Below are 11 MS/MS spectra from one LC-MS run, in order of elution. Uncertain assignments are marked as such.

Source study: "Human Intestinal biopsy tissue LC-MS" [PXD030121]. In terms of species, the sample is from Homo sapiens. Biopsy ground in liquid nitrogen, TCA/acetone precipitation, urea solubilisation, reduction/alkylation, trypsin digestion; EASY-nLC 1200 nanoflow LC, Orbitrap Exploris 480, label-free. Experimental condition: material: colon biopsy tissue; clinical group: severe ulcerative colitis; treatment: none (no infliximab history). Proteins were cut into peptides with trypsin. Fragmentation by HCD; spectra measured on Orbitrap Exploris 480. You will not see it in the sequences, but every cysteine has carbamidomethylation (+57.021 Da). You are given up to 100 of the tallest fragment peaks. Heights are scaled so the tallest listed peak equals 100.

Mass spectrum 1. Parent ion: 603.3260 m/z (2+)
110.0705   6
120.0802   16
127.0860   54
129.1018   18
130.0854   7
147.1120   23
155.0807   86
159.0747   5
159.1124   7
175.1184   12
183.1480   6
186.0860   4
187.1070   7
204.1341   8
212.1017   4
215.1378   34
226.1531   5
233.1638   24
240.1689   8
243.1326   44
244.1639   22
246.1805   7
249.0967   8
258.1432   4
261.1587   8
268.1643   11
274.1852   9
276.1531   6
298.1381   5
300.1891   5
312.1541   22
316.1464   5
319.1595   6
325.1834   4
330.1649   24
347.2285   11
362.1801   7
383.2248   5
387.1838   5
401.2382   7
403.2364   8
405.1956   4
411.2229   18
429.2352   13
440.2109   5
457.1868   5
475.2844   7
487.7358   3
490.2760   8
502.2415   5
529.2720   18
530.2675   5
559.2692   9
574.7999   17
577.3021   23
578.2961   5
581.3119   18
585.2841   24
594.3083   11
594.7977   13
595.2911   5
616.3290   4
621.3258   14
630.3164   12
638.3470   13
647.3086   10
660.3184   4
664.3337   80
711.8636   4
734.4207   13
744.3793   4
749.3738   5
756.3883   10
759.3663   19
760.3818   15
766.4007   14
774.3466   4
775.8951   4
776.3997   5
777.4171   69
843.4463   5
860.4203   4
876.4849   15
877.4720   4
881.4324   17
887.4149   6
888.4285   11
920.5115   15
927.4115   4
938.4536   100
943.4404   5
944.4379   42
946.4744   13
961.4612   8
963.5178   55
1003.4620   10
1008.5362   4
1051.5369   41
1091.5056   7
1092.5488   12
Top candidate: IESVLSSSGK[Carbamyl]R, probability 90%
Elemental formula: C49H88N16O19; Precursor mass error: -3.1 ppm; Cleavages seen: 10 of 10; Protein's organism: Homo sapiens; Order not shown by the fragments: none
Explained peaks:
ion	m/z
y1	175.1184
y3	403.2364
y4	490.2760
y5	577.3021
y6	664.3337
y7	777.4171
y8	876.4849
y9	963.5178
y10	1092.5488
b2	243.1326
b3	330.1649
b4	429.2352
b9	860.4203
y6-NH3	647.3086
y7-NH3	760.3818
b3-H2O	312.1541
b4-H2O	411.2229
a2	215.1378
a4	401.2382
internal ESV-H2O	298.1381
internal SVL	300.1891
internal ESV	316.1464

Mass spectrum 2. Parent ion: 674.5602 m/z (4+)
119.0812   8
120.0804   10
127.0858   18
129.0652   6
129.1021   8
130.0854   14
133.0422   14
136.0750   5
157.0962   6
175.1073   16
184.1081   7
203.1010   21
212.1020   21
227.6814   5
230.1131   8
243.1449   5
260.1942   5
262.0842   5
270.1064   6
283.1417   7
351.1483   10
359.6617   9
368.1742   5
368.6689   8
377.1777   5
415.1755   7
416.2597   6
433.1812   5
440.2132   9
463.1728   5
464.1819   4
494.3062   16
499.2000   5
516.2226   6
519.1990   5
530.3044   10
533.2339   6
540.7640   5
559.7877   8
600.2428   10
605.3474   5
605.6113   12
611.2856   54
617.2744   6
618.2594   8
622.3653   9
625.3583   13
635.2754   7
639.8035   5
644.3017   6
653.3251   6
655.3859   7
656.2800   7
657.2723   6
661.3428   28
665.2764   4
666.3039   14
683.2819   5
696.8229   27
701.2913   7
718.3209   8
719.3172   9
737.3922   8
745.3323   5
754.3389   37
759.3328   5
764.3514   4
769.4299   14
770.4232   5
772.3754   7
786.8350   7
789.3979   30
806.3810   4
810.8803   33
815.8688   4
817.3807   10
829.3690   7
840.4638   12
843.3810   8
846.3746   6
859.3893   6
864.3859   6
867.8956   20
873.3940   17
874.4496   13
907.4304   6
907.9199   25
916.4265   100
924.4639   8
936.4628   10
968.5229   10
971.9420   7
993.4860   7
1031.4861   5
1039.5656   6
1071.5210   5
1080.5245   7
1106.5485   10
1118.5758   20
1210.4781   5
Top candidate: TTCTK[Carbamyl]TQPNLDNCPFHDQPHLK, probability 90%
Elemental formula: C113H175N35O38S2; Precursor mass error: -6.0 ppm; Cleavages seen: 16 of 21; Protein's organism: Homo sapiens; Order not shown by the fragments: C3-T4, P14-F15, P19-H20, L21-K22
Explained peaks:
ion	m/z
y2	260.1942
y4	494.3062
y5	622.3653
y6	737.3922
y7	874.4496
y9	1118.5758
y9²⁺	559.7877
y10²⁺	639.8035
y11²⁺	696.8229
y12²⁺	754.3389
y13²⁺	810.8803
y14²⁺	867.8956
y15²⁺	916.4265
y15³⁺	611.2856
b2	203.1010
b4	464.1819
b5	635.2754
b6²⁺	368.6689
b7	864.3859
y1-H2O	129.1021
y1-NH3	130.0854
y12-H2O²⁺	745.3323
y14-NH3²⁺	859.3893
y15-H2O²⁺	907.4304
y15-NH3²⁺	907.9199
y16-NH3²⁺	971.9420
b5-H2O	617.2744
b5-NH3	618.2594
b6-H2O	718.3209
b6-H2O²⁺	359.6617
b7-H2O	846.3746
a2	175.1073
internal PN-CO	184.1081
internal PN	212.1020
internal TQ	230.1131
internal TC	262.0842
internal CTK[Carbamyl]-H2O	415.1755
internal CTK[Carbamyl]	433.1812
internal PNLD	440.2132
internal NCPF	519.1990
F immonium	120.0804
C(cam) immonium	133.0422

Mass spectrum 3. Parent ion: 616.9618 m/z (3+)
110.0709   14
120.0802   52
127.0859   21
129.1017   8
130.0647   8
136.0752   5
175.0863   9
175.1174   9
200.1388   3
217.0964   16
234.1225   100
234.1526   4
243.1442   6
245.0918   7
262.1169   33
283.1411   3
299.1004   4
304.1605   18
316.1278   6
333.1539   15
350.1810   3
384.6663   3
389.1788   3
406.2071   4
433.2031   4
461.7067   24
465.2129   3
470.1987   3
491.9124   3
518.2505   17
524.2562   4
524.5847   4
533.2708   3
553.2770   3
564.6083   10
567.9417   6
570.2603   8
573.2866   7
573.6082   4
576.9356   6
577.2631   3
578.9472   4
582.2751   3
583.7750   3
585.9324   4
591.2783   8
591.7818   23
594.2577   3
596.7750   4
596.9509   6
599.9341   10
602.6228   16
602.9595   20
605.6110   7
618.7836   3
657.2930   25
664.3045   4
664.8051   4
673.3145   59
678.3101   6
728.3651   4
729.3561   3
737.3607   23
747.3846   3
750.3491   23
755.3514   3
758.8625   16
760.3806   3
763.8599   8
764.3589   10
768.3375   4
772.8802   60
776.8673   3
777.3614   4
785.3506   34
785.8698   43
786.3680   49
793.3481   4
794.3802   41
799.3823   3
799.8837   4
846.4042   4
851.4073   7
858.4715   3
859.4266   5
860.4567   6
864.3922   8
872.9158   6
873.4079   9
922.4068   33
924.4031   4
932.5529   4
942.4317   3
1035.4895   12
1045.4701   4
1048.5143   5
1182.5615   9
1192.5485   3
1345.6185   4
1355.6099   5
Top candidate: NFAK[Carbamyl]YFLHQSHEER, probability 90%
Elemental formula: C83H117N25O24; Precursor mass error: -3.7 ppm; Cleavages seen: 13 of 13; Protein's organism: Homo sapiens; Order not shown by the fragments: none
Explained peaks:
ion	m/z
y1	175.1174
y2	304.1605
y3	433.2031
y4	570.2603
y5	657.2930
y6	785.3506
y7	922.4068
y7²⁺	461.7067
y8	1035.4895
y8²⁺	518.2505
y9	1182.5615
y9²⁺	591.7818
y10	1345.6185
y10²⁺	673.3145
y11²⁺	758.8625
y12²⁺	794.3802
y13³⁺	578.9472
b2	262.1169
b3	333.1539
y6-NH3²⁺	384.6663
y10-H2O²⁺	664.3045
y10-NH3²⁺	664.8051
y11-NH3²⁺	750.3491
y12-NH3²⁺	785.8698
b2-NH3	245.0918
b3-NH3	316.1278
b8-NH3²⁺	524.2562
b12-H2O²⁺	764.3589
a2	234.1225
internal AK[Carbamyl]	243.1442
internal AK[Carbamyl]Y	406.2071
internal FAK[Carbamyl]Y	553.2770
H immonium	110.0709
F immonium	120.0802
Y immonium	136.0752
y12-NH3²⁺ iso1	786.3680

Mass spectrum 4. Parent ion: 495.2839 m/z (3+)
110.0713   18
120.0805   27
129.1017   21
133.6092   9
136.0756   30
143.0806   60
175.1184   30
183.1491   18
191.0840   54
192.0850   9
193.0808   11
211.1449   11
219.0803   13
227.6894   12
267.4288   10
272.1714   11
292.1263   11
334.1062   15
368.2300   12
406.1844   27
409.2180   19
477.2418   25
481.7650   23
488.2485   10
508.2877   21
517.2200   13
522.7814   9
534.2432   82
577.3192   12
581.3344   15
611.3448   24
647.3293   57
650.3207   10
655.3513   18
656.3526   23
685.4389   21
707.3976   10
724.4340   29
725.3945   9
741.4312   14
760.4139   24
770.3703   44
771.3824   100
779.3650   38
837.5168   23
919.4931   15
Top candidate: DKPK[Carbamyl]VIIIQACR, probability 45%; DK[Carbamyl]PKVIIIQACR, probability 40%
Localization is not certain.
Protein's organism: Homo sapiens
Explained peaks (top candidate):
ion	m/z
y1	175.1184
y3	406.1844
y4	534.2432
y5	647.3293
y6	760.4139
b5	611.3448
b6	724.4340
b7	837.5168
y4-NH3	517.2200
b6-NH3	707.3976
internal PK[Carbamyl]V	368.2300

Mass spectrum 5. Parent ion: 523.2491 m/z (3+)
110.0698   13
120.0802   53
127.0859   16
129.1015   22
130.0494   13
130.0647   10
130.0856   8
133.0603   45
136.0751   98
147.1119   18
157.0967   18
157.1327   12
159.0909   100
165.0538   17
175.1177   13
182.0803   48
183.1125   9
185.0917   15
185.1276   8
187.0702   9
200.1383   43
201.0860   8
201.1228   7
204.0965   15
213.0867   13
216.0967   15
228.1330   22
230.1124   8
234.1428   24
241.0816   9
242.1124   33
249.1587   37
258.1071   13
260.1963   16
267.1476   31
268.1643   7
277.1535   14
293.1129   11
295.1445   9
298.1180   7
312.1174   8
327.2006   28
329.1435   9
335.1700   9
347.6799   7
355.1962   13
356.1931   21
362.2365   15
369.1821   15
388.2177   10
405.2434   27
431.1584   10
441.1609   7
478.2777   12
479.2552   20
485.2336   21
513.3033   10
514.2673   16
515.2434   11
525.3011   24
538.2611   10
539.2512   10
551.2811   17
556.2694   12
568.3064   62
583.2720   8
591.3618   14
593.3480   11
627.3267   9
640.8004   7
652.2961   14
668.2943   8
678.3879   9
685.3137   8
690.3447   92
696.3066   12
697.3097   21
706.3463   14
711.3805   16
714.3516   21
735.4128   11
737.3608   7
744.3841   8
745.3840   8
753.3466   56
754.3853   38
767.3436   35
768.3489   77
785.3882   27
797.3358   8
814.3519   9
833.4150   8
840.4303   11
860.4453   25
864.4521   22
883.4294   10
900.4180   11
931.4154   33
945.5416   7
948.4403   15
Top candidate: NLQEAEEWYK[Carbamyl]SK, probability 90%
Elemental formula: C69H102N18O24; Precursor mass error: -3.8 ppm; Cleavages seen: 10 of 11; Order not shown by the fragments: N1-L2
Explained peaks:
ion	m/z
y1	147.1119
y2	234.1428
y3	405.2434
y4	568.3064
y5	754.3853
y6	883.4294
b2	228.1330
b3	356.1931
b4	485.2336
b5	556.2694
b6	685.3137
b7	814.3519
y1-H2O	129.1015
y1-NH3	130.0856
y3-NH3	388.2177
y4-NH3	551.2811
y5-NH3	737.3608
y5-NH3²⁺	369.1821
b5-H2O	538.2611
a2	200.1383
internal QEA	329.1435
Y immonium	136.0751
W immonium	159.0909

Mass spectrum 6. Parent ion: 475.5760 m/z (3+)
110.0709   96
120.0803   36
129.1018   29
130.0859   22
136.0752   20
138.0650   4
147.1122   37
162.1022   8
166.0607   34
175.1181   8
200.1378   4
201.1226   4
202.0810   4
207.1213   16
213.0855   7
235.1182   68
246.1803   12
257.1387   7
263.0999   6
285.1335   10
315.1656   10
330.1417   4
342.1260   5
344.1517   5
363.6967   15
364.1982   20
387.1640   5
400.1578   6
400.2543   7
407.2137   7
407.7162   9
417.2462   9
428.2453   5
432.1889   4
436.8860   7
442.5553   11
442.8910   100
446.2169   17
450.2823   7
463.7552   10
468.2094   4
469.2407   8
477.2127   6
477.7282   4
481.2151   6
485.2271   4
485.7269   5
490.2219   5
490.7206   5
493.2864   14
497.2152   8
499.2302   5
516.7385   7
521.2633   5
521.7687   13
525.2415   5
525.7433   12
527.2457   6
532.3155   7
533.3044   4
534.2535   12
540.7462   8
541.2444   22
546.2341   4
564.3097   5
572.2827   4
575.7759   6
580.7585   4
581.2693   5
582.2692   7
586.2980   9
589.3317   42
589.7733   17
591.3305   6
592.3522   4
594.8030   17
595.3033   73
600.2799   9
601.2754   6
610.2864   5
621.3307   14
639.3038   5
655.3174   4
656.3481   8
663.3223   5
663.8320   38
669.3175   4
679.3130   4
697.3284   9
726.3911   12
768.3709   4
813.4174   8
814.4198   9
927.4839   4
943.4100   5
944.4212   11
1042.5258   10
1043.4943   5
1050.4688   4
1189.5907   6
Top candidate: ISNIPDEYFK[Carbamyl]R, probability 40%
Explained peaks:
ion	m/z
y1	175.1181
y3	493.2864
y4	656.3481
b2	201.1226
b3	315.1656
b4	428.2453
y5-NH3	768.3709
y7-NH3²⁺	490.7206
a4	400.2543
F immonium	120.0803
Y immonium	136.0752

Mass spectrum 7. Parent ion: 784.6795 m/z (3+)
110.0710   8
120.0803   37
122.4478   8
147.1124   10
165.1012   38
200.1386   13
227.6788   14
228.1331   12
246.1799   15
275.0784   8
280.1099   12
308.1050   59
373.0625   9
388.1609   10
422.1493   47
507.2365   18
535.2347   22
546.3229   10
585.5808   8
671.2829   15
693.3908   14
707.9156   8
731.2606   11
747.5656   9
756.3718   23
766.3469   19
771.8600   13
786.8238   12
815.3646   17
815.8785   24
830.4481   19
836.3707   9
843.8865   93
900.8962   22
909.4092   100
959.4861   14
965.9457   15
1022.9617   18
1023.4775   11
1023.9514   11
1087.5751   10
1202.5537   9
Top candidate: FCNIMGSSN[Ammonia-loss]GVDQEHFSNVVK, probability 40%; FCNIMGSSNGVDQ[Ammonia-loss]EHFSNVVK, probability 30%
Localization is not certain.
Explained peaks (top candidate):
ion	m/z
y1	147.1124
y2	246.1799
y5	546.3229
y6	693.3908
y7	830.4481
y8	959.4861
y14²⁺	771.8600
y16²⁺	843.8865
y17²⁺	909.4092
y18²⁺	965.9457
y19²⁺	1022.9617
b2	308.1050
b3	422.1493
b4	535.2347
y17-NH3²⁺	900.8962
a2	280.1099
a4	507.2365
internal NI-CO	200.1386
internal NI	228.1331
internal CN	275.0784
internal CNI	388.1609
H immonium	110.0710
F immonium	120.0803

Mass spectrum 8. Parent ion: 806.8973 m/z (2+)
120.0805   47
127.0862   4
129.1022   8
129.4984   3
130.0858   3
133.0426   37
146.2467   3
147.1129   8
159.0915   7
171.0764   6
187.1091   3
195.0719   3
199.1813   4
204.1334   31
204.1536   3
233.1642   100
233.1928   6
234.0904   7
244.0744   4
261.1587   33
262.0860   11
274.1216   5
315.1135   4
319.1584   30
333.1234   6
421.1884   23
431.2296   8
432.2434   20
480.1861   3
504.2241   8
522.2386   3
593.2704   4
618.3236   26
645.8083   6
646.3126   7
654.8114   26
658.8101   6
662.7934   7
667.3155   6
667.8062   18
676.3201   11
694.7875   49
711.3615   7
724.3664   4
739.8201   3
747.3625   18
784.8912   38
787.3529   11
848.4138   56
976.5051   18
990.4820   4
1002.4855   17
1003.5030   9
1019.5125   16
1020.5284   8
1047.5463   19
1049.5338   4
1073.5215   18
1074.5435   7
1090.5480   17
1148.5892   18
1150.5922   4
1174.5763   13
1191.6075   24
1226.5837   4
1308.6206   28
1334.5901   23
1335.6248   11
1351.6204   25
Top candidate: not identified

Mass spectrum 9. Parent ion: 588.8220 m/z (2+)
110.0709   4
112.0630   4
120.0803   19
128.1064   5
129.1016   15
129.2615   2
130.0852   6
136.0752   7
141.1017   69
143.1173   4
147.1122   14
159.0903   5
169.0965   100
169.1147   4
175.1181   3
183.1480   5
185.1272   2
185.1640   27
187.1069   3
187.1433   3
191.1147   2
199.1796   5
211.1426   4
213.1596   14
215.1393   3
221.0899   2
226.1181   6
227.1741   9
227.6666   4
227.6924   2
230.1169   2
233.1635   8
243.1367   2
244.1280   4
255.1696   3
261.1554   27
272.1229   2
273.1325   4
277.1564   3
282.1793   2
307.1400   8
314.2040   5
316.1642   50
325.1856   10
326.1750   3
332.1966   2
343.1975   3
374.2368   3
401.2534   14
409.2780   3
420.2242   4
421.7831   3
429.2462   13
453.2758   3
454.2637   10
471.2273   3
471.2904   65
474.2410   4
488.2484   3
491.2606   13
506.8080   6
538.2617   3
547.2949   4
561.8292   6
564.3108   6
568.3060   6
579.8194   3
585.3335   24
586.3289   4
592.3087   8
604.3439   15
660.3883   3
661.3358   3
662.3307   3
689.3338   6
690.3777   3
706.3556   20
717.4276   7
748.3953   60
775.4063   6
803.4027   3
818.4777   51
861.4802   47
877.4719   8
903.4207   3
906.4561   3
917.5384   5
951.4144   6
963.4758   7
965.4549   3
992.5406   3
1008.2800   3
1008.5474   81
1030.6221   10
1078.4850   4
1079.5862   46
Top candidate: PAFLYNPLNK, probability 99%
Elemental formula: C57H85N13O14; Precursor mass error: -3.8 ppm; Cleavages seen: 9 of 9; Protein's organism: Homo sapiens; Order not shown by the fragments: none
Explained peaks:
ion	m/z
y1	147.1122
y2	261.1554
y3	374.2368
y4	471.2904
y5	585.3335
y6	748.3953
y7	861.4802
y8	1008.5474
y9	1079.5862
b2	169.0965
b3	316.1642
b4	429.2462
b5	592.3087
b6	706.3556
b7	803.4027
y1-H2O	129.1016
y1-NH3	130.0852
y2-NH3	244.1280
y4-NH3	454.2637
y5-NH3	568.3060
a2	141.1017
a4	401.2534
a7	775.4063
precursor-H2O²⁺	579.8194
internal PL-CO	183.1480
internal PL	211.1426
internal NPL	325.1856
internal AFL	332.1966
internal LYNP	488.2484
internal FLYN	538.2617
F immonium	120.0803
Y immonium	136.0752

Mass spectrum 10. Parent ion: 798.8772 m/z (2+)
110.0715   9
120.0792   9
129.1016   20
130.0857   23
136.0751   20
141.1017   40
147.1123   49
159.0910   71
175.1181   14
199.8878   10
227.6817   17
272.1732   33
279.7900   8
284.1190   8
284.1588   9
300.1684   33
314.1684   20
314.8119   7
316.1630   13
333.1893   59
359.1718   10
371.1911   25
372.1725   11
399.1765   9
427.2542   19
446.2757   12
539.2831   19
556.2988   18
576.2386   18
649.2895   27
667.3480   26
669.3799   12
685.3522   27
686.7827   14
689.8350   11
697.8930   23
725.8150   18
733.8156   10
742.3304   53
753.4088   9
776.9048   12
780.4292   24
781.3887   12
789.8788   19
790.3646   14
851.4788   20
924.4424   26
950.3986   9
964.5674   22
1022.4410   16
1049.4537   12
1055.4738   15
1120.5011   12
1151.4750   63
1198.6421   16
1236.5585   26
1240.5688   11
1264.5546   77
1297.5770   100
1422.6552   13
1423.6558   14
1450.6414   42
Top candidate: LWGGQMPTEELWK + a sodium ion in place of a proton (+21.982 Da) (site open), probability 90%
Protein's organism: Homo sapiens
Explained peaks:
ion	m/z
y1	147.1123
y2	333.1893
y3	446.2757
y7	924.4424
y8	1055.4738
y10	1240.5688
y11	1297.5770
y11²⁺	649.2895
y12²⁺	742.3304
b2	300.1684
b9	1022.4410
b10	1151.4750
b11	1264.5546
b12	1450.6414
y1-H2O	129.1016
y1-NH3	130.0857
y2-NH3	316.1630
y12-NH3²⁺	733.8156
a2	272.1732
a11	1236.5585
precursor-H2O²⁺	789.8788
precursor-NH3²⁺	790.3646
W immonium	159.0910

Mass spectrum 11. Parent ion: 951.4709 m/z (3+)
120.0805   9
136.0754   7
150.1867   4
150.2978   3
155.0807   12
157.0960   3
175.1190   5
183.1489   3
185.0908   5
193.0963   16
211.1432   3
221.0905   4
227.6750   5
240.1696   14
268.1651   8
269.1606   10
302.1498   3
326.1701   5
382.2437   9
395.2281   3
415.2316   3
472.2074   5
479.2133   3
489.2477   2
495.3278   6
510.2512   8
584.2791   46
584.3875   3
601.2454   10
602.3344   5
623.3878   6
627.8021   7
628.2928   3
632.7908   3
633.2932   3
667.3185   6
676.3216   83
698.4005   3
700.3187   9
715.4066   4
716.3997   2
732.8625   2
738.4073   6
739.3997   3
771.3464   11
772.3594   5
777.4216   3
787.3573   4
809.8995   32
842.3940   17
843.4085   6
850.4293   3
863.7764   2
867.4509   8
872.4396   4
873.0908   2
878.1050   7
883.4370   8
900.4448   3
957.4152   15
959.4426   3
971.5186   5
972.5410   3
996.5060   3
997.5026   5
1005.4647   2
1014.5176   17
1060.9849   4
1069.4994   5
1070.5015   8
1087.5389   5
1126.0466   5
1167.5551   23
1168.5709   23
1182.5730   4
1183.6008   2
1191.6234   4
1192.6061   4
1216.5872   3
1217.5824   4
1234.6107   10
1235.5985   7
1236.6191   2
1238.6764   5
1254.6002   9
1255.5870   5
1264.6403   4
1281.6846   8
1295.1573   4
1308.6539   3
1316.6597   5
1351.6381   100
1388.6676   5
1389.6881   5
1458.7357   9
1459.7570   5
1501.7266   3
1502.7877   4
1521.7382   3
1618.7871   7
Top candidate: GYPK[Carbamyl]LLQDEFPGIPSPLDAAVECHR, probability 85%
Elemental formula: C127H194N34O39S; Precursor mass error: -1.9 ppm; Cleavages seen: 20 of 24; Protein's organism: Homo sapiens; Order not shown by the fragments: G1-Y2, P3-K4, D8-E9, C23-H24
Explained peaks:
ion	m/z
y1	175.1190
y3	472.2074
y4	601.2454
y5	700.3187
y6	771.3464
y7	842.3940
y8	957.4152
y8²⁺	479.2133
y9	1070.5015
y10	1167.5551
y10²⁺	584.2791
y11	1254.6002
y11²⁺	627.8021
y12	1351.6381
y12²⁺	676.3216
y13²⁺	732.8625
y14	1521.7382
y15	1618.7871
y15²⁺	809.8995
y16²⁺	883.4370
y18²⁺	1005.4647
y19²⁺	1069.4994
y20²⁺	1126.0466
y21²⁺	1182.5730
y23²⁺	1316.6597
y23³⁺	878.1050
b2	221.0905
b4	489.2477
b5	602.3344
b6	715.4066
b9	1087.5389
b10	1234.6107
b12	1388.6676
y12-H2O²⁺	667.3185
y19-NH3²⁺	1060.9849
y24-NH3²⁺	1389.6881
b10-H2O	1216.5872
b10-NH3	1217.5824
b18-NH3²⁺	997.5026
a2	193.0963
internal PG	155.0807
internal PS-CO	157.0960
internal IP-CO	183.1489
internal PS	185.0908
internal IP	211.1432
internal PGI	268.1651
internal PK[Carbamyl]	269.1606
internal FPG	302.1498
internal PLD	326.1701
internal PK[Carbamyl]L	382.2437
internal IPSP	395.2281
internal FPGI	415.2316
internal PK[Carbamyl]LL	495.3278
internal PSPLD	510.2512
internal PK[Carbamyl]LLQ	623.3878
internal PK[Carbamyl]LLQD	738.4073
F immonium	120.0805
Y immonium	136.0754